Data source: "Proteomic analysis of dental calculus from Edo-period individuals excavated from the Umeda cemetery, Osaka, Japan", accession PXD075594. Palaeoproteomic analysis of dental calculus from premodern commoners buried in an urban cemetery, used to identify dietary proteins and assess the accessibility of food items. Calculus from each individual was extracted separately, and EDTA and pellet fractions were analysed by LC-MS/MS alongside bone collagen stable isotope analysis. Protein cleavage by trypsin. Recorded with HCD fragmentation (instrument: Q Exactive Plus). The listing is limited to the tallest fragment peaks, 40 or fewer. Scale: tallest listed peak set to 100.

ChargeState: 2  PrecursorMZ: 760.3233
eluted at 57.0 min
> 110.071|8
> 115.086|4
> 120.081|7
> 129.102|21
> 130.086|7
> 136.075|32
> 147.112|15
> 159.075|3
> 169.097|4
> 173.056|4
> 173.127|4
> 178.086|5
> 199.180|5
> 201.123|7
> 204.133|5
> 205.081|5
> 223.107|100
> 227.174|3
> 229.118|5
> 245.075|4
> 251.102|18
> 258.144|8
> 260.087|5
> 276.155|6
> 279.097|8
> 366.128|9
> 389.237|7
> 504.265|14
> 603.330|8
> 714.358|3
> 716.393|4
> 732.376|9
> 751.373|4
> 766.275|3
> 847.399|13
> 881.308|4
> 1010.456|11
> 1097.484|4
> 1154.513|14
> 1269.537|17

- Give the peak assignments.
  y1 (147.112), y2 (276.155), y3 (389.237), y4 (504.265), y5 (603.330), y6 (732.376), y7 (847.399), y8 (1010.456), y9 (1097.484), y10 (1154.513), y11 (1269.537), b2 (251.102), b3 (366.128), y1-H2O (129.102), y1-NH3 (130.086), y2-H2O (258.144), y6-H2O (714.358), a2 (223.107), int DG (173.056), int Q(+0.98)V-CO (201.123), int Q(+0.98)V (229.118), int DQ(+0.98) (245.075), int DGS (260.087), int YD (279.097), Imm-Y (136.075)

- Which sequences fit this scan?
  SYDGSYDQ(+0.98)VDIEK [firm]

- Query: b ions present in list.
  b2 and b3.